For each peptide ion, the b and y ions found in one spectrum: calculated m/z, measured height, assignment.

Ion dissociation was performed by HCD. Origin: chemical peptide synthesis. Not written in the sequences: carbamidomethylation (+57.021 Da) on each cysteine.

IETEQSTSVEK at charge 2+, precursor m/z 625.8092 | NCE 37
147.113	24	y1
243.134	100	b2
276.155	27	y2
344.182	6	b3
375.224	11	y3
462.256	34	y4
563.304	28	y5
650.336	60	y6
778.394	39	y7
907.437	23	y8
1008.484	71	y9
1137.527	24	y10

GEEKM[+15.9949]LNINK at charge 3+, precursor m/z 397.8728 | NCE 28
147.113	58	y1
187.071	86	b2
261.156	100	y2
296.126	7	b5^2
374.240	61	y3
374.705	5	y6^2
438.752	46	y7^2
444.209	20	b4
488.283	68	y4
503.273	64	y8^2
591.244	36	b5
601.367	41	y5
704.328	14	b6
748.402	41	y6
818.371	8	b7

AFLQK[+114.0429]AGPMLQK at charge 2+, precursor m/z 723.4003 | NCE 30
147.113	18	y1
219.113	66	b2
275.171	25	y2
332.197	21	b3
388.255	18	y3
460.255	7	b4
493.776	8	y8^2
519.296	4	y4
557.805	14	y9^2
614.348	38	y10^2
616.349	30	y5
673.370	82	y6
687.882	4	y11^2
702.393	14	b5
744.407	100	y7
773.430	15	b6
830.452	7	b7
986.545	71	y8
1058.545	8	b9
1114.604	28	y9
1171.629	10	b10
1227.688	16	y10

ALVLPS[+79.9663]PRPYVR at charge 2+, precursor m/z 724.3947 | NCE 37
175.119	80	y1
185.128	98	b2
274.187	4	y2
284.197	100	b3
394.232	78	y6^2
397.281	6	b4
534.303	60	y4
787.457	23	y6
914.486	4	b8
1051.508	7	y8

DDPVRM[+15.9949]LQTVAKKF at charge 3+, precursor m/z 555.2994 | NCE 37
166.086	92	y1
231.061	60	b2
294.181	100	y2
296.694	9	y5^2
328.114	10	b3
347.218	5	y6^2
365.663	8	b6^2
422.276	28	y3
486.234	9	b8^2
493.313	48	y4
583.283	9	b5
592.382	24	y5
619.358	15	y10^2
668.892	7	y11^2
693.429	41	y6
717.419	36	y12^2
730.319	15	b6
821.488	7	y7
843.403	22	b7
971.461	9	b8

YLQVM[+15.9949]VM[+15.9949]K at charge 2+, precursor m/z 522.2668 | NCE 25
147.113	6	y1
277.155	42	b2
294.148	6	y2
384.193	16	y6^2
393.217	6	y3
405.213	17	b3
440.735	15	y7^2
504.282	3	b4
540.252	17	y4
639.320	43	y5
651.317	2	b5
767.379	100	y6
880.463	13	y7
897.421	4	b7

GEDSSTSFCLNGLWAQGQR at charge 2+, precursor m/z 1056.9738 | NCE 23
175.119	27	y1
360.199	75	y3
476.162	5	b5
488.258	43	y4
559.295	100	y5
577.210	8	b6
664.242	8	b7
745.374	92	y6
811.310	24	b8
819.396	14	y14^2
858.458	7	y7
862.912	14	y15^2
906.428	17	y16^2
915.480	77	y8
963.942	5	y17^2
971.341	8	b9
1029.522	81	y9
1084.425	16	b10
1142.607	37	y10
1198.468	17	b11
1302.637	69	y11
1368.574	24	b13
1449.706	28	y12
1536.738	30	y13
1554.653	9	b14
1625.690	8	b15

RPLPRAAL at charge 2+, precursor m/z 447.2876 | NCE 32
132.102	14	y1
203.139	11	y2
254.161	8	b2
310.703	22	b5^2
346.222	4	b6^2
367.245	18	b3
369.237	9	y7^2
381.740	11	b7^2
430.277	2	y4
464.298	4	b4
527.330	32	y5
640.414	11	y6
737.467	100	y7

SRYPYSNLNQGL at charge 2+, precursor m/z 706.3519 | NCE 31
132.102	21	y1
189.123	16	y2
244.140	27	b2
317.182	15	y3
377.680	3	b6^2
407.204	29	b3
431.225	12	y4
434.701	7	b7^2
491.243	16	b8^2
504.257	3	b4
548.265	11	b9^2
612.294	25	b10^2
640.805	17	b11^2
667.320	46	b5
754.352	22	b6
868.395	100	b7
981.479	65	b8
1005.500	3	y9
1095.522	85	b9
1168.563	2	y10
1223.580	14	b10
1280.602	9	b11

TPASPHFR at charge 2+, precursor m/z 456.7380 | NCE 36
175.119	23	y1
199.108	21	b2
270.145	11	b3
278.653	15	y4^2
322.187	12	y2
357.177	3	b4
357.688	3	y6^2
406.214	16	y7^2
459.246	14	y3
556.299	79	y4
643.331	71	y5
714.368	100	y6
811.421	16	y7

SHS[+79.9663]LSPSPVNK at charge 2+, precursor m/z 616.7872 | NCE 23
147.113	25	y1
225.098	100	b2
261.156	38	y2
392.097	14	b3
457.277	40	y4
505.181	25	b4
573.271	16	y10^2
592.213	57	b5
641.362	98	y6
728.394	68	y7
776.297	32	b7
841.478	27	y8
972.419	26	b9
1008.476	91	y9
1086.462	17	b10

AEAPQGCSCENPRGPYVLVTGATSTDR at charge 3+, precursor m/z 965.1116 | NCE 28
175.119	18	y1
201.087	44	b2
272.124	15	b3
497.235	5	b5
554.257	5	b6
579.273	5	y5
650.310	5	y6
707.332	23	y7
714.288	5	b7
796.923	3	y15^2
808.380	41	y8
845.450	41	y16^2
902.471	21	y17^2
907.448	23	y9
937.401	5	b17^2
966.992	8	y18^2
993.943	3	b18^2
1020.532	18	y10
1047.008	10	y19^2
1090.524	36	y20^2
1119.600	5	y11
1170.539	26	y21^2
1199.050	100	y22^2
1204.436	3	b11
1263.079	23	y23^2
1302.594	3	b25^2
1311.605	69	y24^2
1347.124	15	y25^2
1436.738	3	y14

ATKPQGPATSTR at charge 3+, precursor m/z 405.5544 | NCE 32
173.092	13	b2
175.119	22	y1
276.167	12	y2
292.164	2	b6^2
301.187	3	b3
316.672	16	y6^2
345.182	3	y7^2
363.199	42	y3
398.240	1	b4
409.212	2	y8^2
457.738	55	y9^2
464.246	100	y4
521.786	26	y10^2
535.283	96	y5
572.309	5	y11^2
583.320	23	b6
632.336	36	y6
680.373	2	b7
689.358	77	y7
817.416	25	y8
914.469	61	y9